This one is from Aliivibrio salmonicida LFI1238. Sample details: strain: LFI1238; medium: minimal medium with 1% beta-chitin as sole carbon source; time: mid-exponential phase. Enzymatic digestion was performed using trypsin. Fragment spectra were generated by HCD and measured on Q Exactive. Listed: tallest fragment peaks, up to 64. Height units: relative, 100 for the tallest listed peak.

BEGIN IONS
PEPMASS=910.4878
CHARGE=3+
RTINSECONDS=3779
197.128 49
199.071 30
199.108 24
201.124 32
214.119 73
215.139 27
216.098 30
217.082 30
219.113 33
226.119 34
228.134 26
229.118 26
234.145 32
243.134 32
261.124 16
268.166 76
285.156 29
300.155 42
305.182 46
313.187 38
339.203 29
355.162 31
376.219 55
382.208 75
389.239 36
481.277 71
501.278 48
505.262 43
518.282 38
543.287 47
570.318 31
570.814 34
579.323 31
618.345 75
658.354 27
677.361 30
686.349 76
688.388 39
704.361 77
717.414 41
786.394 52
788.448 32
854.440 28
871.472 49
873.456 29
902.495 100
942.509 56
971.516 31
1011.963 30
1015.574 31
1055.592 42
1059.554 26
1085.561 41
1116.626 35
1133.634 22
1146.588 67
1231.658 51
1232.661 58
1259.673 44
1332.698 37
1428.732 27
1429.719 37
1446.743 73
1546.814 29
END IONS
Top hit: KAMLQDIAALTAGSVISEEIGLELEK
Confidence: 90%
Formula: C119H205N29O41S
Precursor error: -5.6 ppm
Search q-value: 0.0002
From protein: Chaperonin GroEL (groL1, B6ENX0)
Residues: 286-311
Organism: Aliivibrio salmonicida
Fragment assignments: 389.239 y3; 518.282 y4; 688.388 y6; 1059.554 y9; 1146.588 y10; 1259.673 y11; 871.472 b8; 942.509 b9; 1055.592 b10; 854.440 b8-NH3; 677.361 b14-H2O++; 216.098 int. AGS; 300.155 int. DIA
Likely interfering peptide: ENKFALPAVNVVNTDTINAVLEAASK, 3+, precursor 910.16. Ions: 234.145 y2; 305.182 y3; 376.219 y4; 505.262 y5; 618.345 y6; 717.414 y7; 788.448 y8; 902.495 y9; 1015.574 y10; 1116.626 y11; 1231.658 y12; 1332.698 y13; 1446.743 y14